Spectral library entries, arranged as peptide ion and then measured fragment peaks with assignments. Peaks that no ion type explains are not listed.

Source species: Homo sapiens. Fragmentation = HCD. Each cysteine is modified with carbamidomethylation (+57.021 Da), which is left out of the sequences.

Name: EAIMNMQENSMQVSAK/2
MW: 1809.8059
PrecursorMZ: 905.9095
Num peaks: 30
129.10 14 y1-H2O
147.11 25 y1
173.09 18 a2
183.08 13 b2-H2O
201.09 100 b2
218.15 16 y2
246.09 41 int. MN
296.16 27 b3-H2O
305.18 95 y3
314.17 80 b3
359.17 20 int. IMN
404.25 39 y4
445.21 10 b4
532.31 27 y5
541.24 12 b5-H2O
542.23 34 b5-NH3
559.25 10 b5
663.35 20 y6
672.29 17 b6-H2O
673.27 16 b6-NH3
750.38 33 y7
864.42 57 y8
993.47 71 y9
1103.51 11 y10-H2O
1104.50 38 y10-NH3
1121.53 73 y10
1252.57 42 y11
1366.61 51 y12
1367.61 53 y12 iso1
1497.64 27 y13
Match confidence: confident, 99%

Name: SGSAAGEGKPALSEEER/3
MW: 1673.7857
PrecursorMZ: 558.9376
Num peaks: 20
131.08 6 int. SA-CO
145.06 8 b2
159.08 4 int. SA
186.12 23 int. GK
187.07 4 int. GE
204.10 3 a3
214.08 27 b3-H2O
232.09 8 b3
258.11 5 int. AGE
285.12 20 b4-H2O
303.13 5 b4
304.16 5 y2
356.16 6 b5-H2O
465.73 9 y8++
562.24 5 y4
649.28 17 y5
651.33 44 y12++
686.84 44 y13++
722.36 19 y14++
930.46 100 y8
Match confidence: confident, 99%

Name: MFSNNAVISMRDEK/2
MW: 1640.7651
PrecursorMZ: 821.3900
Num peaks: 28
120.08 15 imm F
129.10 11 y1-H2O
147.11 11 y1
251.12 54 a2
258.14 22 y2-H2O
276.15 22 y2
279.12 26 b2
366.15 11 b3
387.16 12 int. SNNA
547.29 13 y4
577.21 15 b5-NH3
638.82 12 y11++
648.25 18 b6-NH3
665.27 9 b6
678.33 13 y5
682.33 32 y12++
748.32 10 y6-NH3
755.86 10 y13++
765.36 74 y6
812.88 24 prec-NH3++
860.41 10 b8-NH3
878.44 100 y7
977.51 73 y8
1048.55 32 y9
1162.60 17 y10
1276.62 10 y11
1363.66 30 y12
1366.62 18 b12
Match confidence: confident, 99%

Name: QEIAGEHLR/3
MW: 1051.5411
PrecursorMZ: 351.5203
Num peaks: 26
110.07 28 imm H
129.07 11 int. AG
157.13 9 int. IA-CO
159.08 6 int. GE-CO
175.12 31 y1
185.13 8 int. IA
187.07 6 int. GE
213.13 47 y3++
240.10 25 b2-H2O
241.08 11 b2-NH3
268.65 15 y4-H2O++
277.66 7 y4++
288.20 45 y2
306.17 58 y5++
341.68 100 y6++
345.52 70 prec-H2O+++
353.18 18 b3-H2O
398.23 8 y7++
424.22 6 b4-H2O
425.26 54 y3
453.74 6 y8-H2O++
481.24 18 b5-H2O
554.30 16 y4
610.28 13 b6-H2O
611.33 54 y5
682.36 45 y6
Match confidence: confident, 99%